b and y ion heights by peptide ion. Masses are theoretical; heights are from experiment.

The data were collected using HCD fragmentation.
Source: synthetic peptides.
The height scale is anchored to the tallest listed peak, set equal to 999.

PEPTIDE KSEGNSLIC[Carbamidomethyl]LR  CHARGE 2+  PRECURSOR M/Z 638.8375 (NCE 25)
1148.573; I=999 = y10
1061.541; I=450 = y9
932.498; I=440 = y8
448.234; I=280 = y3
761.434; I=250 = y6
561.318; I=230 = y4
216.134; I=210 = b2
674.402; I=180 = y5
175.119; I=170 = y1
345.177; I=170 = b3
875.477; I=140 = y7
829.441; I=100 = b8
288.203; I=90 = y2
716.357; I=90 = b7
1102.556; I=50 = b10
574.790; I=40 = y10²⁺
603.273; I=40 = b6
989.472; I=40 = b9

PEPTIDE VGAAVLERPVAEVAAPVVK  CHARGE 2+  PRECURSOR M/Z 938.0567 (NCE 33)
1433.811; I=999 = b15
442.302; I=579 = y4
596.838; I=400 = b12²⁺
246.181; I=350 = y2
1192.668; I=300 = b12
1362.774; I=300 = b14
646.372; I=190 = b13²⁺
681.891; I=170 = b14²⁺
147.113; I=160 = y1
513.340; I=120 = y5
299.171; I=110 = b4
796.468; I=110 = b8
1291.737; I=110 = b13
1629.932; I=110 = b17
1729.001; I=90 = b18
398.240; I=70 = b5
992.589; I=70 = b10
228.134; I=60 = b3
1079.646; I=50 = y11
1477.874; I=50 = y14
584.377; I=40 = y6

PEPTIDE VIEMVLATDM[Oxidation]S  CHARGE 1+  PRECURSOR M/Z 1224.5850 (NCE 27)
572.311; I=999 = b5
473.243; I=879 = b4
685.395; I=470 = b6
653.281; I=400 = y6
342.202; I=340 = b3
756.432; I=330 = b7
540.197; I=270 = y5
469.160; I=190 = y4
253.085; I=150 = y2
368.112; I=130 = y3
213.160; I=110 = b2
752.349; I=90 = y7
857.480; I=90 = b8
972.507; I=60 = b9
883.390; I=40 = y8
1119.542; I=40 = b10
1012.433; I=20 = y9

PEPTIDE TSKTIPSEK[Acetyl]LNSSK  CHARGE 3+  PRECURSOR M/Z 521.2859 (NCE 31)
548.304; I=999 = y5
718.409; I=769 = y6
516.272; I=679 = y9²⁺
435.220; I=659 = y4
531.314; I=619 = b5
934.484; I=400 = y8
847.452; I=370 = y7
321.177; I=250 = y3
1031.537; I=190 = y9
359.708; I=170 = y6²⁺
234.145; I=160 = y2
687.385; I=140 = y12²⁺
147.113; I=130 = y1
161.092; I=120 = y3²⁺
1014.547; I=110 = b9
317.182; I=100 = b3
189.087; I=80 = b2
715.398; I=80 = b7
844.441; I=70 = b8
314.687; I=60 = b6²⁺
730.901; I=60 = y13²⁺
274.656; I=20 = y5²⁺
424.230; I=20 = y7²⁺
628.366; I=20 = b6
358.203; I=10 = b7²⁺
467.746; I=10 = y8²⁺

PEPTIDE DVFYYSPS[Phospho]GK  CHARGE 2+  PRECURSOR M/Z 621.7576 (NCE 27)
718.281; I=999 = y6
881.344; I=929 = y7
215.103; I=879 = b2
1028.412; I=769 = y8
362.171; I=699 = b3
555.217; I=460 = y5
147.113; I=300 = y1
468.185; I=250 = y4
514.710; I=230 = y8²⁺
525.234; I=110 = b4
204.134; I=70 = y2